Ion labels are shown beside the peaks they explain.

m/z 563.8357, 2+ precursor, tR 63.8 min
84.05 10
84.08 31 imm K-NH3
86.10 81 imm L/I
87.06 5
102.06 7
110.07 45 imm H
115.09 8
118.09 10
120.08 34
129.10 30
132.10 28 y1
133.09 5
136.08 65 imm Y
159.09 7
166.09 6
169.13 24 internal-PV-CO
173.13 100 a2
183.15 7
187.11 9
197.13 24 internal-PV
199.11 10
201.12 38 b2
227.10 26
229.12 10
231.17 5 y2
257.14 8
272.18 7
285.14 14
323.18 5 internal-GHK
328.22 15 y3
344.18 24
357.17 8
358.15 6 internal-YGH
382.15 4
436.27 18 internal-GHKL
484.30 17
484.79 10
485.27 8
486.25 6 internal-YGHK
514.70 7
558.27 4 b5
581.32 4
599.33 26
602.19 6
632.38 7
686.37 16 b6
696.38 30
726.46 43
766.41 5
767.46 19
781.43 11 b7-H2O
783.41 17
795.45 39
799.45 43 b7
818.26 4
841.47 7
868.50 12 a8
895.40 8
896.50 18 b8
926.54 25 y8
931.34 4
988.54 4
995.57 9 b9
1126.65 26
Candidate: SLYGHKLPVI [0.99]
Calculated mass: 1125.6546 Da; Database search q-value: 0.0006; Protein match: WD repeat-containing protein 3 (WDR3, Q9UNX4); Protein positions: 586-595; Measured neutral mass: 1125.657 Da

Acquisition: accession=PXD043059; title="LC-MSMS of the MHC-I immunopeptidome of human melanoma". The sample was obtained from Homo sapiens. Which protease was used? None; the peptides were measured undigested. Data were collected on orbitrap.